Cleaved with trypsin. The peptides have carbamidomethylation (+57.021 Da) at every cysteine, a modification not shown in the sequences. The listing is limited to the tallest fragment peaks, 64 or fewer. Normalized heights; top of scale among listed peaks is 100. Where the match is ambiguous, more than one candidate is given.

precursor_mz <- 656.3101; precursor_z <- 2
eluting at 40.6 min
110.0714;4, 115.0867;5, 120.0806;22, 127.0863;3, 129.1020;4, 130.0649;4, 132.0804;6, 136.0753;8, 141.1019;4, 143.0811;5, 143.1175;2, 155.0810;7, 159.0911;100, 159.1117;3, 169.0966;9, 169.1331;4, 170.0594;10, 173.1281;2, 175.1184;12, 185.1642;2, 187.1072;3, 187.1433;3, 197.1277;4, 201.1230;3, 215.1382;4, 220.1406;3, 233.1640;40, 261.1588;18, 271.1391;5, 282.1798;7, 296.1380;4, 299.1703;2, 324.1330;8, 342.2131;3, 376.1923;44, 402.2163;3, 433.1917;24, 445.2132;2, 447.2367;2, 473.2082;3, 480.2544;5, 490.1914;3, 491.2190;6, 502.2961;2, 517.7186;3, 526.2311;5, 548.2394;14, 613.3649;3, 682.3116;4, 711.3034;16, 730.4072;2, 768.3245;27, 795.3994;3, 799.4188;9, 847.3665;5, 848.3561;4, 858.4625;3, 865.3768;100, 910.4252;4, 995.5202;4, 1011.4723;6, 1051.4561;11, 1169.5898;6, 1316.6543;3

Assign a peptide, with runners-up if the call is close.
FIWPGYGDNSR
Probability correct: 0.99

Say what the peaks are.
120.0806 (immonium F); 127.0863 (internal PG-CO); 136.0753 (immonium Y); 155.0810 (internal PG); 159.0911 (immonium W); 175.1184 (y1); 233.1640 (a2); 261.1588 (b2); 376.1923 (y3); 433.1917 (y8 2+); 447.2367 (b3); 473.2082 (y4-H2O); 490.1914 (internal PGYGD); 491.2190 (y4); 517.7186 (y9-NH3 2+); 526.2311 (y9 2+); 548.2394 (y5); 711.3034 (y6); 768.3245 (y7); 847.3665 (y8-H2O); 848.3561 (y8-NH3); 865.3768 (y8); 1051.4561 (y9)